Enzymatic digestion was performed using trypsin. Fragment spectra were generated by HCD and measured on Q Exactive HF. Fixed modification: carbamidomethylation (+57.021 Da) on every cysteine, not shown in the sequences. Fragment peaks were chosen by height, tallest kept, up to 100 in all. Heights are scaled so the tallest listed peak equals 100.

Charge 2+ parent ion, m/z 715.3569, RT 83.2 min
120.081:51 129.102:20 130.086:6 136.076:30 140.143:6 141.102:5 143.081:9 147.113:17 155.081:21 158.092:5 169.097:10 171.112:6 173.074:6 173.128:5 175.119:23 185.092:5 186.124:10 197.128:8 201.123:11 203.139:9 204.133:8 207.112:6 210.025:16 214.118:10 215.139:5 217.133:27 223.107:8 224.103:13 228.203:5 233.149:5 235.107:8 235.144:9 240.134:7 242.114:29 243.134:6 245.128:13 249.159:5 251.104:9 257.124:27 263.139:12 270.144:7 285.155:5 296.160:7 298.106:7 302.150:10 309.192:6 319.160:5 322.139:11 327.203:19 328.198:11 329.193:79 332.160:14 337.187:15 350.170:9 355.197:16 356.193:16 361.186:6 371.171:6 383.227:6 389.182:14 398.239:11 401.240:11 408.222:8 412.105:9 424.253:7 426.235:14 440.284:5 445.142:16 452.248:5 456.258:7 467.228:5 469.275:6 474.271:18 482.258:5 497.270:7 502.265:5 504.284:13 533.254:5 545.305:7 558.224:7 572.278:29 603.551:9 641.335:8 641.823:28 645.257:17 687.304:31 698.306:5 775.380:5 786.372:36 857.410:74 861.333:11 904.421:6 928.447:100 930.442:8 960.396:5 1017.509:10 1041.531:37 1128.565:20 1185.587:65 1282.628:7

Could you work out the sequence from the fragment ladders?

With m/z 715.3569 and charge 2+, the precursor has a neutral mass of 1428.699 Da.

y ions in order from the C-terminus, measured from water plus a proton (19.018):
y1 175.119: +156.101 = R
y3 329.193: +154.074 = a gap (could be G + P, in either order)
y5 572.278: +243.085 = a gap (could be D + Q, or E + N, or G + W, in either order)
y6 687.304: +115.026 = D
y7 786.372: +99.068 = V
y8 857.410: +71.038 = A
y9 928.447: +71.037 = A
y10 1041.531: +113.084 = L/I
y11 1128.565: +87.034 = S
y12 1185.587: +57.022 = G
y13 1282.628: +97.041 = P
Last y -> MH+ (whole peptide): 147.08 = F

The b ions, taken from the N-terminus, build up from a proton (1.007):
b2 245.128: +244.121 = a gap (could be F + P, or L/I + M, in either order)
b3 302.150: +57.022 = G
b4 389.182: +87.032 = S
b5 502.265: +113.083 = L/I

What the steps support is FPGSLAAVD{243.085}{154.074}R; they leave the rest open. Any L could be I.

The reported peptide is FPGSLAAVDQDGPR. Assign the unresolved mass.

QD weighs 243.086, for the gap of 243.085.
GP weighs 154.074, for the gap of 154.074.
Peptide mass: 1428.700 Da (calculated).

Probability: 99%
Matched peaks: 120.081 is immonium F | 143.081 is internal AA | 155.081 is internal PG | 158.092 is y1-NH3 | 171.112 is internal AV | 173.128 is internal SL-CO | 175.119 is y1 | 201.123 is internal SL | 217.133 is a2 | 224.103 is internal PGS-H2O | 242.114 is internal PGS | 245.128 is b2 | 302.150 is b3 | 329.193 is y3 | 355.197 is internal PGSL | 361.186 is a4 | 371.171 is b4-H2O | 389.182 is b4 | 426.235 is internal PGSLA | 474.271 is a5 | 497.270 is internal PGSLAA | 502.265 is b5 | 572.278 is y5 | 641.823 is y13²⁺ | 687.304 is y6 | 786.372 is y7 | 857.410 is y8 | 928.447 is y9 | 1041.531 is y10 | 1128.565 is y11 | 1185.587 is y12 | 1282.628 is y13